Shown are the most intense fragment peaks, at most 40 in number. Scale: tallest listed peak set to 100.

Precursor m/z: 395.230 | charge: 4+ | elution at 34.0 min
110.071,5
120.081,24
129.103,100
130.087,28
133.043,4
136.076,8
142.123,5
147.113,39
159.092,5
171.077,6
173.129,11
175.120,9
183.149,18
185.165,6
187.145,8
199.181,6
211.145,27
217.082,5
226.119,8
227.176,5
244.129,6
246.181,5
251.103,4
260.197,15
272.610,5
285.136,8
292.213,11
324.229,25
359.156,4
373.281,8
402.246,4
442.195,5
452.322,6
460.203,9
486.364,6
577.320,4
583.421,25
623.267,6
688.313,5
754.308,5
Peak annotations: 147.113 y(1), 260.197 y(2), 373.281 y(3), 187.145 y(3)^2, 486.364 y(4), 583.421 y(5), 292.213 y(5)^2, 129.103 y(1)-18, 130.087 y(1)-17, 324.229 internal PLL, 359.156 internal DKD, 452.322 internal KPLL, 460.203 internal TDKD, 136.076 Y immonium
Proposed peptide: LTDKDYMKPLLLK
Confidence: 0.90
PTMs: none | Formula: C73H124N16O20S | Monoisotopic mass: 1576.8899 Da | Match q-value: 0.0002 | Protein: Alpha-1,3-mannosyl-glycoprotein 4-beta-N-acetylglucosaminyltransferase A (Mgat4a, Q812G0) | Precursor neutral mass: 1576.891 Da | Order not shown by the fragments: L1-K8

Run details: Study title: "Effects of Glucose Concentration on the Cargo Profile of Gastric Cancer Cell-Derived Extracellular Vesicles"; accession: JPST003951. The biological material was derived from Mus musculus. Conditions of this sample: strain: GAN-KP gastric cancer cells; material: extracellular vesicles from conditioned medium. Digest: trypsin. Mass spectrometer used: Q Exactive.